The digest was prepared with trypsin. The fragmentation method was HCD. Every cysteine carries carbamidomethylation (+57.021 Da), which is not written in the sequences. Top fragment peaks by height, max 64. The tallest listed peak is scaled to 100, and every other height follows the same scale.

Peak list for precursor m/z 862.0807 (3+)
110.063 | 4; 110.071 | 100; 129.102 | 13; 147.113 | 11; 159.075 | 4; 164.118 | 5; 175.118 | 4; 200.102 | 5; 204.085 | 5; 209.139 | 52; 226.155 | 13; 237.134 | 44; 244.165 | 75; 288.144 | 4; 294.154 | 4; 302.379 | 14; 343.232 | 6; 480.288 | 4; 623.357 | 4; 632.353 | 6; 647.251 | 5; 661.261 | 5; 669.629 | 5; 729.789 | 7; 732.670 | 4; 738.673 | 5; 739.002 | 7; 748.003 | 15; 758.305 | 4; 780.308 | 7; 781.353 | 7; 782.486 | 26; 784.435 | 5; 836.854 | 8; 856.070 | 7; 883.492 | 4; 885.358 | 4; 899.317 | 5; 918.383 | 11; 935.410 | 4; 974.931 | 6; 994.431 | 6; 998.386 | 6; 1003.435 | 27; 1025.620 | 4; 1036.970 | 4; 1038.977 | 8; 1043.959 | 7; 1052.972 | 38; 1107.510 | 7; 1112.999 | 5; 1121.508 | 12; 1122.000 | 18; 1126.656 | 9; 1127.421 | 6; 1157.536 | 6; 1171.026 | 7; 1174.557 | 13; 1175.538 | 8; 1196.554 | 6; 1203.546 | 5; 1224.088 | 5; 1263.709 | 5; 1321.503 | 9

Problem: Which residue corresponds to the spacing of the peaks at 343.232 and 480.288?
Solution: A gap of 137.056 fits histidine (H), residue mass 137.059.

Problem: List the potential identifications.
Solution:
1. HVCDEEEVEGHHTIYIGVHVPK: very strong

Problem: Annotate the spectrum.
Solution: 147.113 y1; 244.165 y2; 343.232 y3; 480.288 y4; 1025.620 y9; 1126.656 y10; 1263.709 y11; 632.353 y11++; 1174.557 y20++; 1224.088 y21++; 237.134 b2; 899.317 b7; 998.386 b8; 1127.421 b9; 1321.503 b11; 661.261 b11++; 729.789 b12++; 780.308 b13++; 836.854 b14++; 918.383 b15++; 974.931 b16++; 1003.435 b17++; 1052.972 b18++; 1121.508 b19++; 1171.026 b20++; 129.102 y1-H2O; 226.155 y2-H2O; 623.357 y11-H2O++; 110.063 b2-H2O++; 994.431 b17-H2O++; 1043.959 b18-H2O++; 209.139 a2; 856.070 precursor-H2O+++; 294.154 internal GVH; 110.071 H immonium; 1122.000 b19++ 13C

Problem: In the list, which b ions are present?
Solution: b2, b7, b8, b9, b11, b12, b13, b14, b15, b16, b17, b18, b19 and b20.

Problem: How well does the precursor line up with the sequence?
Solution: Theoretical m/z 862.0798; mass error +1.0 ppm.

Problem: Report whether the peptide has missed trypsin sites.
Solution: It has none.